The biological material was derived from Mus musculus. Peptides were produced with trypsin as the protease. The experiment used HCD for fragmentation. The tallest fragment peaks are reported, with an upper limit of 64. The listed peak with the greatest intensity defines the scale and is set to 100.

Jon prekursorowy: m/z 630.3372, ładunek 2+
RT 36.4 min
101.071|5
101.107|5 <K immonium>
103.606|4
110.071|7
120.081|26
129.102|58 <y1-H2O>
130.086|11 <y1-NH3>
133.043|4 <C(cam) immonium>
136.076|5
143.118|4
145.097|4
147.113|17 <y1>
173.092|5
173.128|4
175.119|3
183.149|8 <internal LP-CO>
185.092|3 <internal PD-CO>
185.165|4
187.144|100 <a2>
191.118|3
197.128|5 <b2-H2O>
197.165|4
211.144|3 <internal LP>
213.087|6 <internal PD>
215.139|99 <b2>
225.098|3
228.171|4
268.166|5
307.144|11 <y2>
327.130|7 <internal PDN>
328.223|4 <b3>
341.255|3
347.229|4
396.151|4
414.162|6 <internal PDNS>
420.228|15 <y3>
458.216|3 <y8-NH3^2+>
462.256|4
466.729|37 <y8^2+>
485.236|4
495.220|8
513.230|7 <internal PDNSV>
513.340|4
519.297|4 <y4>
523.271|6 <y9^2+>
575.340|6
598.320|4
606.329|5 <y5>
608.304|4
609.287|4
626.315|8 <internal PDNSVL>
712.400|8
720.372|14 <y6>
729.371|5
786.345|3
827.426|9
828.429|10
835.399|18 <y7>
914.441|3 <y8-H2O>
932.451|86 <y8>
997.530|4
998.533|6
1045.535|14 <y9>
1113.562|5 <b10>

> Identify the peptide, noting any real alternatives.
TLLPDNSVLC(+57.02)K
Est. probability: 99%
Apparently also in the isolation window: KVITAFNDGLNHLDSLK, 3+, precursor 629.01. Ions: b2 228.171, b3 341.255, y3 347.229, y4 462.256, b5 513.340, y5 575.340, y6 712.400